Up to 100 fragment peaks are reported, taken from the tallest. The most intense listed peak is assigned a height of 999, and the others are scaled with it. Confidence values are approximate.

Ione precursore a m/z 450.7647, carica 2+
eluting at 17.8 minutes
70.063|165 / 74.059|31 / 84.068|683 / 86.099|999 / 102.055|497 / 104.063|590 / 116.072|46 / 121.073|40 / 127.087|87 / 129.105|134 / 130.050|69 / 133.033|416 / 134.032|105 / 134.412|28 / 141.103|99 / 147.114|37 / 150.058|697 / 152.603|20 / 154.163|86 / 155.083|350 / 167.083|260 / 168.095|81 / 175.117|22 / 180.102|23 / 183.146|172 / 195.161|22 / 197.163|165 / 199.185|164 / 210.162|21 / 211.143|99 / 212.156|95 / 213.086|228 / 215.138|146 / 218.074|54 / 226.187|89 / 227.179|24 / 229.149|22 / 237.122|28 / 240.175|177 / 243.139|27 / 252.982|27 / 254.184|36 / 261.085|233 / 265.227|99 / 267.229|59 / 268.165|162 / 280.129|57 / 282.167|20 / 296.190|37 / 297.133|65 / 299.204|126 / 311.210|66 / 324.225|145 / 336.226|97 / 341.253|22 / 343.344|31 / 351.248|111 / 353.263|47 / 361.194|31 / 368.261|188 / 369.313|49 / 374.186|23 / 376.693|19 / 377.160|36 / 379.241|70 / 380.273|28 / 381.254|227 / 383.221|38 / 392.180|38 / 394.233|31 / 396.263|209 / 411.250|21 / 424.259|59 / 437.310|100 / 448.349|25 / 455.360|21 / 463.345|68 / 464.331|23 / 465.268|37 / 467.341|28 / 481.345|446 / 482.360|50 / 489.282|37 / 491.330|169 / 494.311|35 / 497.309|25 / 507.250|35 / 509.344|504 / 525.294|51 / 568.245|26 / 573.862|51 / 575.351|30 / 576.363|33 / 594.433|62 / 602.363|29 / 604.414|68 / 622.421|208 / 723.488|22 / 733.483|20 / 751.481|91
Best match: KGPIILEM, probability 98%
PTMs: none
Chemical formula: C41H73N9O11S
Theoretical neutral mass: 899.5150 Da
Precursor error: -0.2 ppm
Cleavages seen: 4 of 7
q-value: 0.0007
Source protein: pyruvate dehydrogenase (acetyl-transferring) (LOC100578735, A0A7M7H141)
Species: Apis mellifera
Residues the ladder does not order: K1-I4
Peak identities: 70.063 is imm. P, 86.099 is imm. L/I, 102.055 is imm. E, 150.058 is y1, 261.085 is y2-H2O, 268.165 is internal GPI, 324.225 is internal PII, 368.261 is a4, 374.186 is y3-H2O, 379.241 is b4-NH3, 381.254 is internal GPII, 392.180 is y3, 396.263 is b4, 437.310 is internal PIIL, 481.345 is a5, 491.330 is b5-H2O, 509.344 is b5, 594.433 is a6, 604.414 is b6-H2O, 622.421 is b6, 733.483 is b7-H2O, 751.481 is b7

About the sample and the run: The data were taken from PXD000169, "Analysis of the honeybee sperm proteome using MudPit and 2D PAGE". The sample was prepared from Apis mellifera. Conditions of this sample: material: sperm; time: adult male, 2-3 weeks after emergence; method: MudPIT, strong cation exchange then C18, Agilent QTOF. Protease: trypsin.